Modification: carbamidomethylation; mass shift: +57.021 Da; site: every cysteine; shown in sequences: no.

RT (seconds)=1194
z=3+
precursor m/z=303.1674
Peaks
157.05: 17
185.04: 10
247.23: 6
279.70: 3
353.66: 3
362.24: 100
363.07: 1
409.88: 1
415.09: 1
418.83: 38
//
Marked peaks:
- 157.05: a2
- 185.04: b2
- 247.23: y4(2+)
- 279.70: y7(3+)
- 362.24: y6(2+)
- 415.09: b4
- 418.83: y7(2+)
Best hit: ALDDAFKK 0.80
Measured neutral mass: 906.480 Da

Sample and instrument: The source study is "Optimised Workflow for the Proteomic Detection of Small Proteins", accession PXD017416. Organism of origin: Bacillus subtilis subsp. subtilis str. 168. Sample conditions: strain: 168 trp+; material: cells (intracellular proteins); extract: Lys-C digest; method: LTQ Orbitrap Elite, CID. How were the ions fragmented? By CID. Low-resolution MS/MS; allow 0.5 m/z on fragment masses.